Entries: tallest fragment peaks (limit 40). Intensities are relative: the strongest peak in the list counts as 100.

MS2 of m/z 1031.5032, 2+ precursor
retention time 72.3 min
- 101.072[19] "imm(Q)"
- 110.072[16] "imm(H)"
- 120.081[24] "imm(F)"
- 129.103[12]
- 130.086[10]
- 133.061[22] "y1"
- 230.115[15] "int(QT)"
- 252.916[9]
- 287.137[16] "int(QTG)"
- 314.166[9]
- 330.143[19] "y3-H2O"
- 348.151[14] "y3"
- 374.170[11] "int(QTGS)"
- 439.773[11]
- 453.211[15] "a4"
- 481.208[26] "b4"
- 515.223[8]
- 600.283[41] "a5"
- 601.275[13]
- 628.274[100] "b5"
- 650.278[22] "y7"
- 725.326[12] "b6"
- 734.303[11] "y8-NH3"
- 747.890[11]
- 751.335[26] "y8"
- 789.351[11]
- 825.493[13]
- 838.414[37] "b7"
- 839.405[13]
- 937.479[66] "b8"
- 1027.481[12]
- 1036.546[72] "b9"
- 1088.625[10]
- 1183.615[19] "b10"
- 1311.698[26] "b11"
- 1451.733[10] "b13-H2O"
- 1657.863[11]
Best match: LDDHFPLVVFQTGSGTQSN
Assignment confidence: 0.99
PTMs: none
Molecular formula: C91H136N24O31
Calculated monoisotopic mass: 2060.9803 Da
Precursor error: +5.6 ppm
Share of listed intensity explained: 81%
Cleavages seen: 11 of 18
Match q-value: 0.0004
Protein: Fumarate hydratase, mitochondrial (FUM1, P08417)
Protein's organism: Saccharomyces cerevisiae
Cleavage: one end was not made by the enzyme
Stretches of unproven order: L1-H4, G13-T16, Q17-S18

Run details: The material is from Saccharomyces cerevisiae. The sample: material: mitochondria; genotype: wild type; method: Orbitrap Exploris 480, DDA positive mode. Proteins were proteolysed with trypsin. Note that fragmentation was by HCD.